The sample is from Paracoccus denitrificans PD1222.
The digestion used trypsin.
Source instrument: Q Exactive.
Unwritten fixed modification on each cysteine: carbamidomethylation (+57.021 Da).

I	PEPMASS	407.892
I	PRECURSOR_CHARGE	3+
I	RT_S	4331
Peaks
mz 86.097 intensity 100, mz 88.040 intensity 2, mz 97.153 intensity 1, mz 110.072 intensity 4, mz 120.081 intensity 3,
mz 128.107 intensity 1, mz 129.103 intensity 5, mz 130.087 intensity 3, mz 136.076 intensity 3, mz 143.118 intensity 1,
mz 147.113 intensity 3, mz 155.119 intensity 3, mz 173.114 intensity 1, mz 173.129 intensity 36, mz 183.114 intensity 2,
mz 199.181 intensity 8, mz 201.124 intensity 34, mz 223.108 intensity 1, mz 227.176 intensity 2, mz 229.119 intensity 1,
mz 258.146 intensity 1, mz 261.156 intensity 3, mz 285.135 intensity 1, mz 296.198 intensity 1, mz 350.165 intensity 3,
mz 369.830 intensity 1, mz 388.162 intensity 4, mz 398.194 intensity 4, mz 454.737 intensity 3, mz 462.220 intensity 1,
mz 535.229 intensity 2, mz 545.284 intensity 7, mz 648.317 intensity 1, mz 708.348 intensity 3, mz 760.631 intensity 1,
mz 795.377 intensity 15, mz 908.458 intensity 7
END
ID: LSLLSYHFGGK (confident)
Molecular formula: C58H88N14O15; Backbone bonds with an ion: 7 of 10; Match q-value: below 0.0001; From protein: Transcriptional regulator, TetR family (Pden_4645, A1BB12); Protein positions: 45-55; Organism: Paracoccus denitrificans
Fragment annotation:
- immonium L/I, 86.10
- immonium H, 110.07
- immonium F, 120.08
- y1-H2O, 129.10
- y1-NH3, 130.09
- immonium Y, 136.08
- y1, 147.11
- a2, 173.13
- b2-H2O, 183.11
- internal LL-CO, 199.18
- b2, 201.12
- internal LL, 227.18
- y3, 261.16
- internal HF, 285.14
- b3-H2O, 296.20
- internal SYH, 388.16
- y7^2, 398.19
- y8^2, 454.74
- internal SYHF, 535.23
- y5, 545.28
- y6, 708.35
- y7, 795.38
- y8, 908.46